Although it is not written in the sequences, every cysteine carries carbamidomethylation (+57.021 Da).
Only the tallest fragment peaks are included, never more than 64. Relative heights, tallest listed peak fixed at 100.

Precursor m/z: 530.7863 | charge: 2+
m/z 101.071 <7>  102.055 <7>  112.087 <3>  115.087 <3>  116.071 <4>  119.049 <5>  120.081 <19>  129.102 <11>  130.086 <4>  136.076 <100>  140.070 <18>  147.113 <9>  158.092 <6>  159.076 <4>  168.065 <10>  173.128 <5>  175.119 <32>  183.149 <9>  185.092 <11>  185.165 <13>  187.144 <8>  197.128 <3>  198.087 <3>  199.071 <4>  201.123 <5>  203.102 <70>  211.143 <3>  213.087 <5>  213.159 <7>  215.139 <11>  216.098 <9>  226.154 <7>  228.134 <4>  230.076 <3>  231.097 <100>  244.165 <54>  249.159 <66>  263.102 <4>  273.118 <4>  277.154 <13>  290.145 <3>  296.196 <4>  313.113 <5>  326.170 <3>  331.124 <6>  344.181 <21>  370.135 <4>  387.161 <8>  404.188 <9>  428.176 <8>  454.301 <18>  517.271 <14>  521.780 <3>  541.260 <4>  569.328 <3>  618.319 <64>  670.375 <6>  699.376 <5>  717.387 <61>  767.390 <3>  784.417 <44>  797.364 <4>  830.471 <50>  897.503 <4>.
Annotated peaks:
102.055	Imm-E
112.087	Imm-R-NH3
158.092	y1-NH3
173.128	internal VT-CO
175.119	y1
185.165	internal IV-CO
187.144	internal TL-CO
197.128	internal TL-H2O
201.123	internal VT
203.102	a2
213.087	b2-H2O
213.159	internal IV
215.139	internal TL
228.134	internal LN
230.076	internal ND
231.097	b2
273.118	y2-NH3
290.145	y2
326.170	b3-H2O
344.181	b3
387.161	y3-NH3
404.188	y3
517.271	y4
521.780	parent-H2O^2+
618.319	y5
699.376	y6-H2O
717.387	y6
830.471	y7
Possible peptides:
1) TEIVTLNDR, 99%
PTMs: none; Mass error: +1.9 ppm; Bonds covered: 7 of 8; Protein's organism: Brugia malayi

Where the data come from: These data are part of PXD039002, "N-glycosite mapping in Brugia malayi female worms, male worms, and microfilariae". The sample derives from Brugia malayi. Experimental condition: material: whole worms; time: adult male; treatment: PNGase F deglycosylation in 18O water; extract: total tryptic peptides (no enrichment). Cleaved with trypsin. For these measurements the instrument was Q Exactive.